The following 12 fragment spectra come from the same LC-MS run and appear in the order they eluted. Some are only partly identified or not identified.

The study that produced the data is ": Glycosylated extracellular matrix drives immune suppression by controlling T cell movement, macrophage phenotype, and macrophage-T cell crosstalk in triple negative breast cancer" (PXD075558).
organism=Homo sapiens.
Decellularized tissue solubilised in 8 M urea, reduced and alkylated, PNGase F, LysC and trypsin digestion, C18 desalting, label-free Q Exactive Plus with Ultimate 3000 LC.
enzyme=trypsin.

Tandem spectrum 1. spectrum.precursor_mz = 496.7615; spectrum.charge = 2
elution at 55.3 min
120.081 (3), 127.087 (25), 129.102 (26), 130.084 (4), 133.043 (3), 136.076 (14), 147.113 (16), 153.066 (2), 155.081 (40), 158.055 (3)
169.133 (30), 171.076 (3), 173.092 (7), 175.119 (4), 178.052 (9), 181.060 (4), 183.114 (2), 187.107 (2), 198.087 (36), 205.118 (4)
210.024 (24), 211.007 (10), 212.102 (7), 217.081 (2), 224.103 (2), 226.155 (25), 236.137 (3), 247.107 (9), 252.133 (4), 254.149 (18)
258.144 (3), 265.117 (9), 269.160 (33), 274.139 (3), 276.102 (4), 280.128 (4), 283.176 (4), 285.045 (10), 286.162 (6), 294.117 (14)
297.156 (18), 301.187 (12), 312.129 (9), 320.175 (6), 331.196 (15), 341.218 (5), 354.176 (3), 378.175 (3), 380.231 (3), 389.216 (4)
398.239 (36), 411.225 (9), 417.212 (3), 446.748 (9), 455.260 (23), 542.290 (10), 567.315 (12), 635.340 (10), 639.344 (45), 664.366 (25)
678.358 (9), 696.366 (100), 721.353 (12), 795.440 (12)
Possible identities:
1) (+43.01)-GPVGPSGPPGK (0.85)
2) anything else (0.15)
PTMs: carbamylation on the N-terminus | Chemical formula: C43H69N13O14 | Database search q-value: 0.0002
Explained peaks: {"internal GP-CO": 127.087, "y1-H2O+": 129.102, "y1-NH3+": 130.084, "y1+": 147.113, "internal GP": 155.081, "y2-NH3+": 187.107, "b2+": 198.087, "internal GPP": 252.133, "internal PVG": 254.149, "a3+": 269.160, "y3-H2O+": 283.176, "b3+": 297.156, "y3+": 301.187, "y7++": 320.175, "b4+": 354.176, "y4-H2O+": 380.231, "y9-H2O++": 389.216, "y4+": 398.239, "y10++": 446.748, "y5+": 455.260, "y6+": 542.290, "y7+": 639.344, "y8-H2O+": 678.358, "y8+": 696.366, "y9+": 795.440}

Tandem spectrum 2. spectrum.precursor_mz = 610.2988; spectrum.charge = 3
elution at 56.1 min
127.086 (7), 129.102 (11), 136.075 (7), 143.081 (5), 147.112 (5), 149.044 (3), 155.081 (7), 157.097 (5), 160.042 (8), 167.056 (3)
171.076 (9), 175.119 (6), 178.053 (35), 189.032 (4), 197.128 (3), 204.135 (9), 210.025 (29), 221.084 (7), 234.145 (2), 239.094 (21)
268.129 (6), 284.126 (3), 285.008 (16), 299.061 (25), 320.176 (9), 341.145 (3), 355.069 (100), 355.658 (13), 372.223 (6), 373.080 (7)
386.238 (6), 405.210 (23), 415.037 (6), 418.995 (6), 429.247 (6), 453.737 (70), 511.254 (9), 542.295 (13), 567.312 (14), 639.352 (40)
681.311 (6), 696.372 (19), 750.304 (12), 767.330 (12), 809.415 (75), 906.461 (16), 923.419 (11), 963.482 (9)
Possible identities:
1) VGP(+15.99)P(+15.99)GPSGNAGPP(+15.99)GPP(+15.99)GPAGK (0.35)
2) VGPP(+15.99)GP(+15.99)SGNAGPP(+15.99)GPP(+15.99)GPAGK (0.35)
3) anything else (0.30)
Explained peaks (top candidate): {"internal GP-CO": 127.086, "a2+": 129.102, "internal GP(+15.99)-CO": 143.081, "y1+": 147.112, "internal GP": 155.081, "b2+": 157.097, "internal GP(+15.99)": 171.076, "y2+": 204.135, "internal P(+15.99)GP": 268.129, "internal GP(+15.99)P(+15.99)": 284.126, "y7++": 320.176, "internal GP(+15.99)P(+15.99)G": 341.145, "y4+": 372.223, "y9++": 405.210, "y5+": 429.247, "y10++": 453.737, "y6+": 542.295, "y7+": 639.352, "b8+": 681.311, "y8+": 696.372, "y9+": 809.415, "y10+": 906.461, "b11+": 923.419, "y11+": 963.482}

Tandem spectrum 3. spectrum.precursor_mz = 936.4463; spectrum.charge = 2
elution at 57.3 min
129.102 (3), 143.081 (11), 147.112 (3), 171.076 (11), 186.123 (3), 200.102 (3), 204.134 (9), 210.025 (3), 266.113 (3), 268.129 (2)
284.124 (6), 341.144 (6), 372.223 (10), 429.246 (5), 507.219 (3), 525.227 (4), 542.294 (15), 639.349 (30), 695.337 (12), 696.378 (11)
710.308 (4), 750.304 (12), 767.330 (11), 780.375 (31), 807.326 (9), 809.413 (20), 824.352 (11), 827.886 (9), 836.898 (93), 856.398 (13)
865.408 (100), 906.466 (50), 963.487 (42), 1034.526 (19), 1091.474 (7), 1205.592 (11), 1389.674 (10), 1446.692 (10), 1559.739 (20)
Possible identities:
1) VGPP(+15.99)GSNGNP(+15.99)GPP(+15.99)GPPGPSGK (0.35)
2) anything else (0.65)
Explained peaks: {"a2+": 129.102, "y1+": 147.112, "y2-H2O+": 186.123, "y2+": 204.134, "internal GPP(+15.99)": 268.129, "y6+": 542.294, "y7+": 639.349, "y9+": 809.413, "y10+": 906.466, "y11+": 963.487}

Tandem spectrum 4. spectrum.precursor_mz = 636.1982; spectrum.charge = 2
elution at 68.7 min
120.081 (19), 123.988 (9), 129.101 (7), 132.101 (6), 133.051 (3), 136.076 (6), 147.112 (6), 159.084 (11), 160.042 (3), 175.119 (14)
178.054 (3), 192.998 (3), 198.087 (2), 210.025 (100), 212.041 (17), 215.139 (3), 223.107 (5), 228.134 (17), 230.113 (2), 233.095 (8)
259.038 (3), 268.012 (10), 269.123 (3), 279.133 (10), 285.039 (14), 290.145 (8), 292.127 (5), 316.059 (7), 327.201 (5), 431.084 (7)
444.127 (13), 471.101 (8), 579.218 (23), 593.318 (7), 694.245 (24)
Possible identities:
1) C(+39.99)DGDFDC(+57.02)EDR (0.75)
2) anything else (0.25)
Explained peaks: {"imm F": 120.081, "y1+": 175.119, "b2+": 259.038, "y2+": 290.145, "b3+": 316.059, "b4+": 431.084, "y4+": 579.218, "y5+": 694.245}

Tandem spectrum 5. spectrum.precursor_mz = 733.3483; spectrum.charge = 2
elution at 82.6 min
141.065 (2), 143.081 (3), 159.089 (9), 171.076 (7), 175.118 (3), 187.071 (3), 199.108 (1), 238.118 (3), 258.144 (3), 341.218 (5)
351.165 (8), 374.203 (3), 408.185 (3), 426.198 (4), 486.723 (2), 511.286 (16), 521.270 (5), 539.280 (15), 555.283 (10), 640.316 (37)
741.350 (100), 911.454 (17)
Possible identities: unknown

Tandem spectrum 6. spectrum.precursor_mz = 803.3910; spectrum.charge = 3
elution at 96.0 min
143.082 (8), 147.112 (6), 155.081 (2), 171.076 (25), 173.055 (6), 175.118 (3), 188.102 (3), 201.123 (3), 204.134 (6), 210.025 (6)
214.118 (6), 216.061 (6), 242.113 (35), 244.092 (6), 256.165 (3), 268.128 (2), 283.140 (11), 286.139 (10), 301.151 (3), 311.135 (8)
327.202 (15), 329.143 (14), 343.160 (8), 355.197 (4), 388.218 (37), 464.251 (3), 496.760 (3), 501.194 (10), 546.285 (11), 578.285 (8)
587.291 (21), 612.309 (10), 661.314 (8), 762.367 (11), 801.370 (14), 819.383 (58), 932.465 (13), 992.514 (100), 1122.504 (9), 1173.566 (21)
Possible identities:
1) GETGPP(+15.99)GPVGSP(+15.99)GLP(+15.99)GAIGTDGTP(+15.99)GAK (0.30)
2) anything else (0.70)
Explained peaks: {"internal P(+15.99)G-CO": 143.082, "y1+": 147.112, "internal GP": 155.081, "internal P(+15.99)G": 171.076, "internal DG": 173.055, "y2-NH3+": 201.123, "internal P(+15.99)GA": 242.113, "internal GPP(+15.99)": 268.128, "internal GTP(+15.99)G": 329.143, "internal TP(+15.99)GA": 343.160, "internal LP(+15.99)GA": 355.197, "y4+": 388.218, "internal PP(+15.99)GPV": 464.251, "y6+": 546.285, "y13-H2O++": 578.285, "y13++": 587.291, "y7+": 661.314, "y8+": 762.367, "y9-H2O+": 801.370, "y9+": 819.383, "y10+": 932.465, "b13+": 1122.504, "y13+": 1173.566}

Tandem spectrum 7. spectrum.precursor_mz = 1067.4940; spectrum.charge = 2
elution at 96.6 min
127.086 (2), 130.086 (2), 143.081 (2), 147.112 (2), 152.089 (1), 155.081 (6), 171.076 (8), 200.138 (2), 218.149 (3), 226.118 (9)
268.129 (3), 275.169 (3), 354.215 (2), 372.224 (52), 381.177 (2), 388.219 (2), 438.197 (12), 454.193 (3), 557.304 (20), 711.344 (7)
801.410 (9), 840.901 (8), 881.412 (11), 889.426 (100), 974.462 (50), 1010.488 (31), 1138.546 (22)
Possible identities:
1) GEP(+15.99)GPP(+15.99)GPAGFAGPP(+15.99)GADGQPGAK (0.35)
2) anything else (0.65)
Explained peaks: {"internal GP-CO": 127.086, "y1-NH3+": 130.086, "internal P(+15.99)G-CO": 143.081, "y1+": 147.112, "internal GP": 155.081, "internal P(+15.99)G": 171.076, "y2-H2O+": 200.138, "y2+": 218.149, "internal QP": 226.118, "internal P(+15.99)GP": 268.129, "y3+": 275.169, "y4-H2O+": 354.215, "y4+": 372.224, "internal P(+15.99)GPP(+15.99)": 381.177, "internal P(+15.99)GPP(+15.99)G": 438.197, "b5+": 454.193, "y6+": 557.304, "y19++": 840.901, "y20++": 889.426, "y22++": 974.462, "y11+": 1010.488, "y13+": 1138.546}

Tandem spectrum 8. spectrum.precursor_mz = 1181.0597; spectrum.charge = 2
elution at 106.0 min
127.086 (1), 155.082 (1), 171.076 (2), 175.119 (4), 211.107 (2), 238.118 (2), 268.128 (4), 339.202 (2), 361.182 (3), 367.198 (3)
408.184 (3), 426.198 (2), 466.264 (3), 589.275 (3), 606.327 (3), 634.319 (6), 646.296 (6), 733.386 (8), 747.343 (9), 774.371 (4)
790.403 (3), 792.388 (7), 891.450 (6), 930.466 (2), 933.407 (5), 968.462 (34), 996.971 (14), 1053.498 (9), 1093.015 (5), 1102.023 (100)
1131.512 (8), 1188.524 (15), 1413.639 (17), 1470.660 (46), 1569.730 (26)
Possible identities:
1) TGPP(+15.99)GPP(+15.99)GVVGPQGPTGETGPMGER (0.70)
2) anything else (0.30)
Explained peaks: {"internal GP-CO": 127.086, "internal GP": 155.082, "internal P(+15.99)G": 171.076, "y1+": 175.119, "internal PP(+15.99)": 211.107, "b3-H2O+": 238.118, "internal GPP(+15.99)": 268.128, "y3+": 361.182, "internal PP(+15.99)GV": 367.198, "b5-H2O+": 408.184, "b5+": 426.198, "internal PP(+15.99)GVV": 466.264, "y5+": 589.275, "y6+": 646.296, "y7+": 747.343, "b9-H2O+": 774.371, "b9+": 792.388, "b10+": 891.450, "b11-H2O+": 930.466, "y9+": 933.407, "y20++": 968.462, "y21++": 996.971, "y22++": 1053.498, "y23-H2O++": 1093.015, "y23++": 1102.023, "y11+": 1131.512, "y12+": 1188.524, "y14+": 1413.639, "y15+": 1470.660, "y16+": 1569.730}

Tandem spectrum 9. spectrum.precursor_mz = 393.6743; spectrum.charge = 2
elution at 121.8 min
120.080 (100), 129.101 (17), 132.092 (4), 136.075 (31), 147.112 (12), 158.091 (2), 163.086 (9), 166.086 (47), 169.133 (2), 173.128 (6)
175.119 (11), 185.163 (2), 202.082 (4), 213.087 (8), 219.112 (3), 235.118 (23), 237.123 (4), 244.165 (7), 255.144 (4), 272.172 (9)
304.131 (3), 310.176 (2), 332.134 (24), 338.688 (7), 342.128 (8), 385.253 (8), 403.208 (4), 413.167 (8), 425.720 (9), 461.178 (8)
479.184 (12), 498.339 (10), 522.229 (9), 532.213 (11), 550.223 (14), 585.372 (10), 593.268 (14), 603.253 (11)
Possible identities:
1) HPDEAAF (0.95)
PTMs: none | Chemical formula: C35H47N9O12 | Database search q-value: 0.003
Explained peaks: {"imm F": 120.080, "y1+": 166.086, "internal PD": 213.087, "y2-H2O+": 219.112, "b2+": 235.118, "y2+": 237.123, "b3-H2O+": 332.134, "internal PDE": 342.128, "internal PDEA": 413.167, "b4-H2O+": 461.178, "b4+": 479.184, "a5+": 522.229, "b5-H2O+": 532.213, "b5+": 550.223, "b6-H2O+": 603.253}

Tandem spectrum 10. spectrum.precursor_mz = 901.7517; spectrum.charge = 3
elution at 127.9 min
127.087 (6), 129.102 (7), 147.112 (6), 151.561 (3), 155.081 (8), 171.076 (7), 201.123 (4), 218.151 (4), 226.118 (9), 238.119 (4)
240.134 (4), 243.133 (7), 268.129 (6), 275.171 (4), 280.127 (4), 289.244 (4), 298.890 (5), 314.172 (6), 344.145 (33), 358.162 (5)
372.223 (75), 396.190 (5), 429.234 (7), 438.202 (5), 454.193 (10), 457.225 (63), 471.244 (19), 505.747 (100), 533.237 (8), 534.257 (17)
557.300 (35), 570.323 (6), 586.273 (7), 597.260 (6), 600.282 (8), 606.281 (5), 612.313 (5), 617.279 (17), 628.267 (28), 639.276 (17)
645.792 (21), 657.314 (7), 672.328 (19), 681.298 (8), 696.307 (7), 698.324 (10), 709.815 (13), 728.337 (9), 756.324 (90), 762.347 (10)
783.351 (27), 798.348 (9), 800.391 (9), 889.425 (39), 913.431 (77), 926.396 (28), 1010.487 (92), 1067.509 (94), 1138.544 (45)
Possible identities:
1) GAP(+15.99)GDRGEP(+15.99)GPP(+15.99)GPAGFAGPP(+15.99)GADGQPGAK (0.65)
2) anything else (0.35)
Explained peaks: {"internal GP-CO": 127.087, "y1-H2O+": 129.102, "y1+": 147.112, "internal GP": 155.081, "internal P(+15.99)G": 171.076, "y2-NH3+": 201.123, "y2+": 218.151, "internal QP": 226.118, "internal P(+15.99)GP": 268.129, "y3+": 275.171, "y4+": 372.223, "internal PP(+15.99)GAD": 454.193, "y10++": 457.225, "y11++": 505.747, "y12++": 534.257, "y6+": 557.300, "b13++": 597.260, "internal P(+15.99)GDRGE": 628.267, "b14++": 645.792, "y7+": 672.328, "b16++": 709.815, "b8+": 756.324, "b17++": 783.351, "y9+": 800.391, "y20++": 889.425, "y10+": 913.431, "b10+": 926.396, "y11+": 1010.487, "y12+": 1067.509, "y13+": 1138.544}

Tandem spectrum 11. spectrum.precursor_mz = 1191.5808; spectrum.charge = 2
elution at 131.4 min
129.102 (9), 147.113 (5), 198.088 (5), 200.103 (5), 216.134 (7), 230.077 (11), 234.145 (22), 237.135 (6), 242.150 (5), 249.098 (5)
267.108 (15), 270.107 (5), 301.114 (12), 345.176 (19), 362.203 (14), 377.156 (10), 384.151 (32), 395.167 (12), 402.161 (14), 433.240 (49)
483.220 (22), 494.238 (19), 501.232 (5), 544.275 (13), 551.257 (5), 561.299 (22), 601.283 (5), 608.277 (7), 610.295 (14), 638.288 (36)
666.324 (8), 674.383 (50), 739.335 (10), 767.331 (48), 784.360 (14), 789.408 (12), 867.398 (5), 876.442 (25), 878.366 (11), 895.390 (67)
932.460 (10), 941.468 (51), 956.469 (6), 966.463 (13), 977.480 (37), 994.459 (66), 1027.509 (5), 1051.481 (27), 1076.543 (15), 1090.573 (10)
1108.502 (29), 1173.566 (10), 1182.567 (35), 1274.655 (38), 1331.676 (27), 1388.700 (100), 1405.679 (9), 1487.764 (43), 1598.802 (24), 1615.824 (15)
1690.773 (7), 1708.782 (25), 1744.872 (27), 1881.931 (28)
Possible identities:
1) N(+0.98)NATVHEQVGGPSLTSDLQAQSK (0.70)
2) NN(+0.98)ATVHEQVGGPSLTSDLQAQSK (0.30)
Explained peaks (top candidate): {"y1-H2O+": 129.102, "y1+": 147.113, "internal QA": 200.103, "y2-H2O+": 216.134, "b2+": 230.077, "y2+": 234.145, "internal VH": 237.135, "internal LQ": 242.150, "internal HE-H2O": 249.098, "internal HE": 267.108, "b3+": 301.114, "y3-NH3+": 345.176, "y3+": 362.203, "internal HEQ-H2O": 377.156, "b4-H2O+": 384.151, "internal HEQ": 395.167, "b4+": 402.161, "y4+": 433.240, "b5-H2O+": 483.220, "internal VHEQ": 494.238, "b5+": 501.232, "y5-NH3+": 544.275, "y5+": 561.299, "internal PSLTSD": 601.283, "a6+": 610.295, "b6+": 638.288, "y6+": 674.383, "a7+": 739.335, "b7+": 767.331, "y7+": 789.408, "a8+": 867.398, "y8+": 876.442, "b8-NH3+": 878.366, "b8+": 895.390, "y18-H2O++": 932.460, "y18++": 941.468, "b19-H2O++": 966.463, "y9+": 977.480, "b9+": 994.459, "b10+": 1051.481, "y10+": 1090.573, "b11+": 1108.502, "precursor-H2O++": 1182.567, "y12+": 1274.655, "y13+": 1331.676, "y14+": 1388.700, "b14+": 1405.679, "y15+": 1487.764, "y16-NH3+": 1598.802, "y16+": 1615.824, "b17-H2O+": 1690.773, "b17+": 1708.782, "y17+": 1744.872, "y18+": 1881.931}

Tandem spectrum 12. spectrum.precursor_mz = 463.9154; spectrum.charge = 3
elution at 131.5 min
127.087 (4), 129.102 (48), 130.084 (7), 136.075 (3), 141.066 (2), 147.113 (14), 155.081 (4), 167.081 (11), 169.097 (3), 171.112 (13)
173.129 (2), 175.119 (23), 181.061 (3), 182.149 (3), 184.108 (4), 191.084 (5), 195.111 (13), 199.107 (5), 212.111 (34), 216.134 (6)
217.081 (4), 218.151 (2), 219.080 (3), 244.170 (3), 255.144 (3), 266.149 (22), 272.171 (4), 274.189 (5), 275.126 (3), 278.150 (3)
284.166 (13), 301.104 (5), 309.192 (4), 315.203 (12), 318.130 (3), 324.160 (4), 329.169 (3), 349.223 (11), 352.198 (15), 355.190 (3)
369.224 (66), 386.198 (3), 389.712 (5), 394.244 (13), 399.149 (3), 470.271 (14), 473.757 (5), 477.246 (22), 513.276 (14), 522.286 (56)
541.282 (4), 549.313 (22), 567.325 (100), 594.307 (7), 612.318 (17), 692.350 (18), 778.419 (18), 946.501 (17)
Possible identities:
1) MSKPPAPNPTPPR (0.99)
PTMs: none | Chemical formula: C61H100N18O17S | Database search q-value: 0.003
Explained peaks: {"internal PA": 169.097, "internal PT-CO": 171.112, "y1+": 175.119, "a2+": 191.084, "internal PP": 195.111, "internal PT": 199.107, "internal SK": 216.134, "b2+": 219.080, "y2-NH3+": 255.144, "internal PPA": 266.149, "y2+": 272.171, "y5++": 284.166, "b3-H2O+": 329.169, "y3-NH3+": 352.198, "b7++": 355.190, "y3+": 369.224, "y7++": 389.712, "internal KPPA": 394.244, "y4+": 470.271, "y9++": 473.757, "internal PPAPN": 477.246, "y10-H2O++": 513.276, "y10++": 522.286, "b5+": 541.282, "y5-H2O+": 549.313, "y5+": 567.325, "b6-H2O+": 594.307, "b6+": 612.318, "b7-NH3+": 692.350, "y7+": 778.419, "y9+": 946.501}